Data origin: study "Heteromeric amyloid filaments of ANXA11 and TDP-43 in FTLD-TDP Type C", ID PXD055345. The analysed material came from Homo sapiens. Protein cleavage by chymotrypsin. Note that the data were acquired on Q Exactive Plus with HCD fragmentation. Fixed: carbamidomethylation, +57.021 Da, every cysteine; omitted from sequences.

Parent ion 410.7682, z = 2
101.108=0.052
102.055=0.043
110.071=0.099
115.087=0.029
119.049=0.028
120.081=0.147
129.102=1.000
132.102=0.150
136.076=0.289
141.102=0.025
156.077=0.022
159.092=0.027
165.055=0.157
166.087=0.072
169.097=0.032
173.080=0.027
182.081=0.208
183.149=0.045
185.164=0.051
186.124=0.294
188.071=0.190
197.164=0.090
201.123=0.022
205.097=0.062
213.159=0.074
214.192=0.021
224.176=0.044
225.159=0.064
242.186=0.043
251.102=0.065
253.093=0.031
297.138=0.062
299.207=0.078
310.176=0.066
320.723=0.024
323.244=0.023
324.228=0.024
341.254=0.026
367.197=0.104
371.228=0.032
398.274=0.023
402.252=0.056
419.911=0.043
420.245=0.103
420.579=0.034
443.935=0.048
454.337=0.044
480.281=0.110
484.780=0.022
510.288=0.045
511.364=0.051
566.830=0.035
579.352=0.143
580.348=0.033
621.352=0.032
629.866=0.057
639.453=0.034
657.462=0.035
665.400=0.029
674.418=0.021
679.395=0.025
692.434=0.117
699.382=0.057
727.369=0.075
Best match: KLVLGKY (0.90)
PTMs: none
Theoretical neutral mass: 819.5218 Da
Error: +0.0 ppm
Matched peaks: y1 +Y at 182.08, y2 +K at 310.18, y3 +G at 367.20, y4 +L at 480.28, y5 +V at 579.35, y6 +L at 692.43, b2 +KL at 242.19, b3 +V at 341.25, b4 +L at 454.34, b5 +G at 511.36, b6 +K at 639.45, b2-H2O at 224.18, b2-NH3 at 225.16, b3-H2O at 323.24, b3-NH3 at 324.23, a1 at 101.11, a2 at 214.19, p-NH3(2+) at 402.25, LGK internal at 299.21, VLGK internal at 398.27, imm. Y at 136.08